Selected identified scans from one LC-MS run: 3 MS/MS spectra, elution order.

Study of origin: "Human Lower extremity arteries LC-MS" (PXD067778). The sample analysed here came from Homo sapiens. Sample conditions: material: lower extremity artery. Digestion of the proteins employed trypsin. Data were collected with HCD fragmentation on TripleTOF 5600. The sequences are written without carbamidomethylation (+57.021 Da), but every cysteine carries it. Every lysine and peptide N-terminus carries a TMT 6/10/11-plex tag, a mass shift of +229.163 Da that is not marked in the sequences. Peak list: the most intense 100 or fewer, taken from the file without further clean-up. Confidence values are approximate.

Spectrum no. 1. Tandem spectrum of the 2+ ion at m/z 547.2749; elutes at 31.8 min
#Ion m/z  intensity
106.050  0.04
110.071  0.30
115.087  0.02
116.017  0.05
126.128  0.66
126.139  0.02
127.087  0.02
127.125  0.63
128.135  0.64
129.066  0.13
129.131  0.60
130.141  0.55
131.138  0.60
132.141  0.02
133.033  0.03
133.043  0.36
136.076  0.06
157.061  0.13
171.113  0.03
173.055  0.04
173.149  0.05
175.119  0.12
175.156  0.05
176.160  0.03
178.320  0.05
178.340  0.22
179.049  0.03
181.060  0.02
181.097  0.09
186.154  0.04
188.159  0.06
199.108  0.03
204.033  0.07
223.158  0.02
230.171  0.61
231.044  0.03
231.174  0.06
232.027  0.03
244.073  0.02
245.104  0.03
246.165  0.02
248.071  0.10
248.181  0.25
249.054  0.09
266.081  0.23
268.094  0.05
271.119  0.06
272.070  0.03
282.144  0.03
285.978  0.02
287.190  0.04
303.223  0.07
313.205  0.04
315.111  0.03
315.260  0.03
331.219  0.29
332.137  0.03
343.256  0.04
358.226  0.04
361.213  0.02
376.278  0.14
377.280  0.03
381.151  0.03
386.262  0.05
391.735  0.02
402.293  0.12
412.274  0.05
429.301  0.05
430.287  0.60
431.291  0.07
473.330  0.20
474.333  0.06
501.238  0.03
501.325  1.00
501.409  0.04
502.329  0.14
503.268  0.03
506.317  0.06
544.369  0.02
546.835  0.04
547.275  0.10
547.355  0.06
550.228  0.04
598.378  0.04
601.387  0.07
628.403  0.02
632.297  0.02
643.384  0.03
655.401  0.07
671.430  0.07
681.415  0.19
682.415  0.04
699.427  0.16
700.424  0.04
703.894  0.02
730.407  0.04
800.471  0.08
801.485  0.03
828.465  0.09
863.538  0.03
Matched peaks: 106.050: y1 +S, 266.081: y2 +C, 331.219: b1 +T, 430.287: b2 +V, 501.325: b3 +A, 598.378: b4 +P, 699.427: b5 +T, 828.465: b6 +E, 248.071: y2-H2O, 412.274: b2-H2O, 681.415: b5-H2O, 303.223: a1, 402.293: a2, 473.330: a3, 671.430: a5, 800.471: a6, 547.275: p++, 171.113: int VA, 181.097: int PT-H2O, 199.108: int PT, 133.043: Imm-C(cam), 230.171: intact tag, 126.128: tag reporter, 127.125: tag reporter, 128.135: tag reporter, 129.131: tag reporter, 130.141: tag reporter, 131.138: tag reporter, 132.141: tag reporter iso1, 231.174: intact tag iso1, 431.291: b2 iso1, 474.333: a3 iso1, 502.329: b3 iso1, 682.415: b5-H2O iso1
Peptide: TVAPTECS (near certain)
Calculated monoisotopic mass: 1092.5324 Da
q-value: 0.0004
Residues whose order the peaks leave open: none

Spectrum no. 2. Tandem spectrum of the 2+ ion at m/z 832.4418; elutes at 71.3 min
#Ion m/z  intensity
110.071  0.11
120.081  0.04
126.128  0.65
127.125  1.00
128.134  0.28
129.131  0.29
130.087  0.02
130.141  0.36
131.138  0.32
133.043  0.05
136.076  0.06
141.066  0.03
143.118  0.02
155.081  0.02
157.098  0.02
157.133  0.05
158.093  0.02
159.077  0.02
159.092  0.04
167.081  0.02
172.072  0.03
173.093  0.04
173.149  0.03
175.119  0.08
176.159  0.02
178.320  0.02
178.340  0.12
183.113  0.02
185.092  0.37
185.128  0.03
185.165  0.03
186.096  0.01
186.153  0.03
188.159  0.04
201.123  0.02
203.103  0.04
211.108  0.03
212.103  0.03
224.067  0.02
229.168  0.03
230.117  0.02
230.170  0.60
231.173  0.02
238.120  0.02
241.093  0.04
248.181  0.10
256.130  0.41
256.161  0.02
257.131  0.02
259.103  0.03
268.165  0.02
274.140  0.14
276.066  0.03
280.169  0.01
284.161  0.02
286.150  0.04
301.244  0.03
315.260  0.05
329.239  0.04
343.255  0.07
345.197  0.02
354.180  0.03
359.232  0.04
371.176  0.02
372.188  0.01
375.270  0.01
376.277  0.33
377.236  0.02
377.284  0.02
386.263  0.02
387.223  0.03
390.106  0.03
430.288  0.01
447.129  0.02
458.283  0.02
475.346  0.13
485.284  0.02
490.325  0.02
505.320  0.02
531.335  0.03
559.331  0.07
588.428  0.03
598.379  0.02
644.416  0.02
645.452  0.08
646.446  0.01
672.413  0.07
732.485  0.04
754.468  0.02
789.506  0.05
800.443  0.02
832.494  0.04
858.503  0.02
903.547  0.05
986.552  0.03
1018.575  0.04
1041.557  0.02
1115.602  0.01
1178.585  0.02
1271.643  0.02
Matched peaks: 175.119: y1 +R, 329.239: b1 +V, 430.288: b2 +T, 559.331: b3 +E, 672.413: b4 +I, 986.552: b6 +WQ, 1115.602: b7 +E, 158.093: y1-NH3, 286.150: y2-NH3, 485.284: y4-CH4SO, 1041.557: y8-CH4SO, 1271.643: y10-CH4SO, 301.244: a1, 531.335: a3, 644.416: a4, 800.443: p-CH4SO++, 159.092: Imm-W, 230.170: intact tag, 126.128: tag reporter, 127.125: tag reporter, 128.134: tag reporter, 129.131: tag reporter, 130.141: tag reporter, 131.138: tag reporter, 231.173: intact tag iso1
Peptide: VTEIWQEVM[Oxidation]QR (very likely)
Calculated monoisotopic mass: 1662.8602 Da
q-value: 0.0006
Residues whose order the peaks leave open: W5-Q6, V8-Q10

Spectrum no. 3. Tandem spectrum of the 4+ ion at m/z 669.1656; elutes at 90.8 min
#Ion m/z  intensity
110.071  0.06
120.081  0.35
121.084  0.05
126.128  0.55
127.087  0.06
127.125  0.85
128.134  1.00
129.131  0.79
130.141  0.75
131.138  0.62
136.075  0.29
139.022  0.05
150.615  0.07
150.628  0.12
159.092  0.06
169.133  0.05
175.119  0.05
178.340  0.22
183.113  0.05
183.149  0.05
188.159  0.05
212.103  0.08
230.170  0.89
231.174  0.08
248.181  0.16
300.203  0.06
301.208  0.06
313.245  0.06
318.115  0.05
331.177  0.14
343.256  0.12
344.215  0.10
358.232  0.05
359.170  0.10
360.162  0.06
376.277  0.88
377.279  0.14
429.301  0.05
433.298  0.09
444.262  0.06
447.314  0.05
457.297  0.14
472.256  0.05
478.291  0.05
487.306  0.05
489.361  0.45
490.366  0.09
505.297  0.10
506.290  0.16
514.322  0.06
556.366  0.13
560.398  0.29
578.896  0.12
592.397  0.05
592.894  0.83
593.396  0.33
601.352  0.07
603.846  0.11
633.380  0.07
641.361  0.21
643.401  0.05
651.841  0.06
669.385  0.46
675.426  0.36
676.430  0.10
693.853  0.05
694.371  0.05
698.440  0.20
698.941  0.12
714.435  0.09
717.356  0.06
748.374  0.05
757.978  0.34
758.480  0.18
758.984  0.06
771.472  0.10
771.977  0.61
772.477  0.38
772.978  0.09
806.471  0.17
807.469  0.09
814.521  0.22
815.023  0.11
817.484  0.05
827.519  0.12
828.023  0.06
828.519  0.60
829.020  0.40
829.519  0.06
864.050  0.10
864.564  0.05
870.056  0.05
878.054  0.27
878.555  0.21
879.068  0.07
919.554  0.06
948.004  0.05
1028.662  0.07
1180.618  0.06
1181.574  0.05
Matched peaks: 376.277: y1 +K, 489.361: y2 +L, 560.398: y3 +A, 675.426: y4 +D, 806.471: y5 +M, 919.554: y6 +I, 344.215: b1 +N, 457.297: b2 +L, 514.322: b3 +G, 601.352: b4 +S, 714.435: b5 +L, 827.519: b6 +L, 592.894: b7++ +K, 698.440: b10++ +PGG, 771.977: b11++ +F, 828.519: b12++ +L, 878.054: b13++ +V, 429.301: a2, 212.103: int PGG, 318.115: int MDA, 359.170: int PGGF, 360.162: int IMD, 472.256: int PGGFL, 120.081: Imm-F, 230.170: intact tag, 126.128: tag reporter, 127.125: tag reporter, 128.134: tag reporter, 129.131: tag reporter, 130.141: tag reporter, 131.138: tag reporter, 121.084: Imm-F iso1, 231.174: intact tag iso1, 377.279: y1 iso1, 490.366: y2 iso1, 593.396: b7++ iso1, 676.430: y4 iso1, 698.941: b10++ iso1, 772.477: b11++ iso1, 772.978: b11++ iso2, 807.469: y5 iso1, 829.020: b12++ iso1, 829.519: b12++ iso2, 878.555: b13++ iso1
Peptide: NLGSLLKPGGFLVIMDALK (near certain)
Calculated monoisotopic mass: 2672.6272 Da
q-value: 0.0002
Residues whose order the peaks leave open: P8-G10